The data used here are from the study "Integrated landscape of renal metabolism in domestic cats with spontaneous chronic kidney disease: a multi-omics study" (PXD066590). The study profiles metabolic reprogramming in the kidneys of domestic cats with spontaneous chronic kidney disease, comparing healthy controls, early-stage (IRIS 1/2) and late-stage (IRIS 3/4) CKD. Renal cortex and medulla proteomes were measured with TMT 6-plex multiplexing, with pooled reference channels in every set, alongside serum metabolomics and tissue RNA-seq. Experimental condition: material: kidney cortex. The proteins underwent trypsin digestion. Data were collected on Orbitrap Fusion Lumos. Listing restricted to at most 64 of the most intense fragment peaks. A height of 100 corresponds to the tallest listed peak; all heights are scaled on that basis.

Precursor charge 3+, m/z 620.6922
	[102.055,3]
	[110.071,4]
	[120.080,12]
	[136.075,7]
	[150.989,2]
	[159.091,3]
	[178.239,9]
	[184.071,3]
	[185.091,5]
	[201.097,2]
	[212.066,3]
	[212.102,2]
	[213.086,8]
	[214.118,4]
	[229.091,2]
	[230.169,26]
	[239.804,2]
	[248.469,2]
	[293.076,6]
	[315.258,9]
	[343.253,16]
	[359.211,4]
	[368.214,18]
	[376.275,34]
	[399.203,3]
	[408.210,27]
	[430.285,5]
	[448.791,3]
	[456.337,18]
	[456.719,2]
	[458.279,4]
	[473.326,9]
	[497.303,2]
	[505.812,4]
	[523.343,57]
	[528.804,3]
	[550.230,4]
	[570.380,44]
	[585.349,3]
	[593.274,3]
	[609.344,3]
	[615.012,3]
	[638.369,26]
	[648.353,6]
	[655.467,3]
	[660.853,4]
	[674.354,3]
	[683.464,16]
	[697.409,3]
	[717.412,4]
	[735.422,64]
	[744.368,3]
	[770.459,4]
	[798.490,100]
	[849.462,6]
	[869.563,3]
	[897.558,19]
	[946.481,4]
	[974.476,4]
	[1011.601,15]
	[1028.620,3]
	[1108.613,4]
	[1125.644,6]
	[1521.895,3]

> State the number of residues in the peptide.
12 amino acid residues.

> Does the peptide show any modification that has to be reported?
Yes, it is modified: a TMT 6/10/11-plex tag on the N-terminus and a TMT 6/10/11-plex tag on K12.

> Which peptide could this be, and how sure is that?
(tmt)-LINLDVNNPDFK(tmt)
ID confidence: confident
Not ruled out: none close

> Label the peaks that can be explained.
F immonium: 120.080
internal-PD-CO: 185.091
internal-NN-CO: 201.097
internal-NP: 212.102
internal-PD: 213.086
internal-VN: 214.118
internal-NN: 229.091
whole tag: 230.169
a1: 315.258
b1: 343.253
y4-H2O 2+: 359.211
y4 2+: 368.214
y1: 376.275
b2: 456.337
y2: 523.343
b3: 570.380
p-NH3 3+: 615.012
y3: 638.369
a4: 655.467
b4: 683.464
y4-H2O: 717.412
y4: 735.422
b5: 798.490
y5: 849.462
a6: 869.563
b6: 897.558
y6-NH3: 946.481
b7: 1011.601
b8-NH3: 1108.613
b8: 1125.644

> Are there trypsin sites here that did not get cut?
There are none.

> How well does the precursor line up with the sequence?
m/z calculated: 620.6926. Resulting error: -0.6 ppm.

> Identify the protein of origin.
RNA transcription, translation and transport factor protein (RTRAF, A0ABI7WF55), residues 120 to 131.